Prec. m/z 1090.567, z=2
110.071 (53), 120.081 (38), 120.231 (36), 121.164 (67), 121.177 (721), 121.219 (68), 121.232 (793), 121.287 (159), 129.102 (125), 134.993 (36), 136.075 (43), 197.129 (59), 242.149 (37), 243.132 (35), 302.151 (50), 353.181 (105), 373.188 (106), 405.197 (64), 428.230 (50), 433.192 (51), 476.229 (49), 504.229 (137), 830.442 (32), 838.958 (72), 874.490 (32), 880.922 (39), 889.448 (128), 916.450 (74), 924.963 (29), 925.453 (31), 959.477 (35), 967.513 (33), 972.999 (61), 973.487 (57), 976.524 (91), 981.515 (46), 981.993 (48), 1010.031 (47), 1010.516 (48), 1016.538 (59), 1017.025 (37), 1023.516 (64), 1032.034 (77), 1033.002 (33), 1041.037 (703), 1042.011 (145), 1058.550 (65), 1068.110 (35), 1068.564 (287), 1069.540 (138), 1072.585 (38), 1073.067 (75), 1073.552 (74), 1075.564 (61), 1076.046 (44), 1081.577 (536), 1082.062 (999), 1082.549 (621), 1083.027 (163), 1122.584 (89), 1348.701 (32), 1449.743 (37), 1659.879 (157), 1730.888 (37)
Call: MPGFAPLTSRGSQQYRALTV
Assignment confidence: 0.90
Modifications: none
Share of listed intensity explained: 39%
Bond coverage: 8 of 19
Marked peaks: imm. F 120.081; imm. Y 136.075; internal PGF 302.151; internal PGFA 373.188; a4 405.197; b4 433.192; b5 504.229; y15-NH3^2+ 830.442; y15^2+ 838.958; y16^2+ 874.490; b16-NH3^2+ 880.922; b16^2+ 889.448; b17-NH3^2+ 916.450; b17^2+ 924.963; y18-H2O^2+ 967.513; b18-NH3^2+ 972.999; y18^2+ 976.524; b18^2+ 981.515; y19-NH3^2+ 1016.538; b19-NH3^2+ 1023.516; b19^2+ 1032.034; b10 1058.550; precursor-H2O^2+ 1081.577; precursor-NH3^2+ 1082.062; y10 1122.584; y12-NH3 1348.701; y13-NH3 1449.743; y15-NH3 1659.879

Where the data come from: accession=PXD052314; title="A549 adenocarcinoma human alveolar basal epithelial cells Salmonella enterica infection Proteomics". The study covers Escherichia coli and Homo sapiens. Recorded for this sample: strain: A549; material: cells. Measurement was carried out with no protease digestion. Fragmentation by HCD; spectra measured on Orbitrap Exploris 480.